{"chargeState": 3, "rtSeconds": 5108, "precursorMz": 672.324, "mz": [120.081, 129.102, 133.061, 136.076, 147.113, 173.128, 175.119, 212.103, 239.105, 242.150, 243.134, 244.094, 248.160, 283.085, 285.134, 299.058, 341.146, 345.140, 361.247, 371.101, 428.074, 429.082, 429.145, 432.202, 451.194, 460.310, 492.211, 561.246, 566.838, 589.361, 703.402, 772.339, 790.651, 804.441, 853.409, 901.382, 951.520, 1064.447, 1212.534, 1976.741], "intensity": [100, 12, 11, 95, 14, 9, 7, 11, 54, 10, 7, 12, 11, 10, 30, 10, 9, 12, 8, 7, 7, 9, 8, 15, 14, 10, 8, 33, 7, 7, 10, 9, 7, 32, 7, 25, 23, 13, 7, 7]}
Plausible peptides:
1. FHFEPNEYFTNEVLTK (confidence 99%)
Modified residues: none; Elemental formula: C95H131N21O28; Calculated mass: 2013.9472 Da; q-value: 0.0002; Source protein: Nucleosome assembly protein 1-like 1 (NAP1L1, P55209); Protein's organism: Homo sapiens; Measured neutral mass: 2013.950 Da; Termini: one end was not made by the enzyme; Order not fixed by the main ion series: F1-H2, P5-N6
Fragment matches: 147.113 (y1); 248.160 (y2); 361.247 (y3); 460.310 (y4); 589.361 (y5); 703.402 (y6); 804.441 (y7); 951.520 (y8); 285.134 (b2); 432.202 (b3); 561.246 (b4); 772.339 (b6); 901.382 (b7); 451.194 (b7²⁺); 1064.447 (b8); 129.102 (y1-H2O); 212.103 (int(PN)); 244.094 (int(NE)); 341.146 (int(EPN)); 345.140 (int(TNE)); 492.211 (int(FTNE)); 120.081 (immonium F); 136.076 (immonium Y)

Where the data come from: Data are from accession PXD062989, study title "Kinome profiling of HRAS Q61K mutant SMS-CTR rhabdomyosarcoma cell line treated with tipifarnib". The sample analysed here came from Homo sapiens. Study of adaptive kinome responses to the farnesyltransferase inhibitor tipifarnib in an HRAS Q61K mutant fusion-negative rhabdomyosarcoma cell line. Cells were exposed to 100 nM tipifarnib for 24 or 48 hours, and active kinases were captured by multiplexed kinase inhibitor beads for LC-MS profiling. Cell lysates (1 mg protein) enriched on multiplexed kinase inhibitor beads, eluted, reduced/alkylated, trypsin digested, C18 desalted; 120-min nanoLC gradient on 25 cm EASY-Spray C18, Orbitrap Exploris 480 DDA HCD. The sample was digested using trypsin. The technique used to fragment the peptides was HCD.